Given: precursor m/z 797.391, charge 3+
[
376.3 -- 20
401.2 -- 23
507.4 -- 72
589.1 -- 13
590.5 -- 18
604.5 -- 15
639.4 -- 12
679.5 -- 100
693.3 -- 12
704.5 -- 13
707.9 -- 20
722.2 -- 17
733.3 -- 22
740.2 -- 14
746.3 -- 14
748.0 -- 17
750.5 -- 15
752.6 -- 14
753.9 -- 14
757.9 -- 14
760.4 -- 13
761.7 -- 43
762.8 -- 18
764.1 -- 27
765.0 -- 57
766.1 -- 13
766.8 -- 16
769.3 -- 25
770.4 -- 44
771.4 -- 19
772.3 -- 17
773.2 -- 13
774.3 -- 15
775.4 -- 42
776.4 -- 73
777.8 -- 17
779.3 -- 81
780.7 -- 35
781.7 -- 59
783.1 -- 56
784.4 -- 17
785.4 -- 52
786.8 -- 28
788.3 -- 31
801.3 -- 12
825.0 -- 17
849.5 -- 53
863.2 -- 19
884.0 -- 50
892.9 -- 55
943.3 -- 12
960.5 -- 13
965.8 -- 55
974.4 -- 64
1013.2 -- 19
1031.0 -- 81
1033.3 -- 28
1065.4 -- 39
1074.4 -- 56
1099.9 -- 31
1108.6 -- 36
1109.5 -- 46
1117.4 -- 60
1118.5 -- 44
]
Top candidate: [+229.1629]-NWRDPDQTDGLGLSYLSSH, high
Modifications: a TMT 6/10/11-plex tag on the N-terminus
Chemical formula: C101[13C]4H157N28[15N]O35
Calculated monoisotopic mass: 2389.1501 Da
Share of listed intensity explained: 27%
Bonds covered: 9 of 18
Residues the ladder does not order: N1-D4, P5-D6, Q7-D9, L11-L13, S18-H19
Ion assignments: b4 2+ = 401.2, b6 2+ = 507.4, b9 2+ = 679.5, y6 = 693.3, b10 2+ = 707.9, b4 = 801.3, b13 2+ = 849.5, b14 2+ = 892.9, b15 2+ = 974.4, b16 2+ = 1031.0, b17 2+ = 1074.4

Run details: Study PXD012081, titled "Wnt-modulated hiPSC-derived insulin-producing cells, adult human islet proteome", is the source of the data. In terms of species, the sample is from Homo sapiens. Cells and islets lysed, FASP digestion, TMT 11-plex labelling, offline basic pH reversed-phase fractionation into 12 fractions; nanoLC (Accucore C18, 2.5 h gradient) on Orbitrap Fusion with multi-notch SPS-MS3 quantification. Sample conditions: run type: fraction series; material: hiPSC-derived pancreatic endocrine cells and adult pancreatic islets (mixed in TMT pool); extract: basic pH reversed-phase peptide fraction. Digestion of the proteins employed trypsin. Acquired on Orbitrap Fusion with CID. MS2 resolution: low (0.5 m/z tolerance).